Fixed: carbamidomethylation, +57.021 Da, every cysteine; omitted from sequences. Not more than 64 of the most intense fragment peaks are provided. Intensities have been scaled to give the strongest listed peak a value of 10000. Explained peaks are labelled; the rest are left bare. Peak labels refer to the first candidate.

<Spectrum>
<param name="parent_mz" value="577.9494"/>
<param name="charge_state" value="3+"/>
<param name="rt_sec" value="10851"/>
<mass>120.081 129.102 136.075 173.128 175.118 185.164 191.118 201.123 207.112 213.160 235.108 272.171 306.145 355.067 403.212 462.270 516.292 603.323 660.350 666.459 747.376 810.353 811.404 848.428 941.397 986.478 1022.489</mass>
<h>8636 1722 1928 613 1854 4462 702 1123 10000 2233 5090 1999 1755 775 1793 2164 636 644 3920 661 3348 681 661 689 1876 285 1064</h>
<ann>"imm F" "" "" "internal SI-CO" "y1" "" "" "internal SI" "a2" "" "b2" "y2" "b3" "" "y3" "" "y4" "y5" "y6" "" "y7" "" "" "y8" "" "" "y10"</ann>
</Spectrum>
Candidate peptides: {"SFAFGSISSTSGSLMPR": "99%"}
Modified residues: none
Elemental formula: C75H118N20O25S
Error: -2.0 ppm
Cleavages seen: 11 of 16
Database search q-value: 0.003
Source protein: Phosphonate transport system-binding protein (ptxB, Q88PM6)
Residues: 132-148
Protein's organism: Pseudomonas putida
Measured neutral mass: 1730.826 Da
Order taken from the database: S1-F2, F4-I7

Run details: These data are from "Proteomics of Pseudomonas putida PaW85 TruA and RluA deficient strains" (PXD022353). Source organism: Pseudomonas putida KT2440. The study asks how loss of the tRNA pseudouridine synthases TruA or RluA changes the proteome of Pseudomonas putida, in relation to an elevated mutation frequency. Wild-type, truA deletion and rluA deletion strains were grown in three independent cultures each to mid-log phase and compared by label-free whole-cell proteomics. Recorded for this sample: strain: PaW85 (KT2440 isogenic); material: whole cells; genotype: truA deletion; medium: M9 glucose + casamino acids; time: mid-log phase. Protease: trypsin. The peptides were measured on LTQ Orbitrap XL.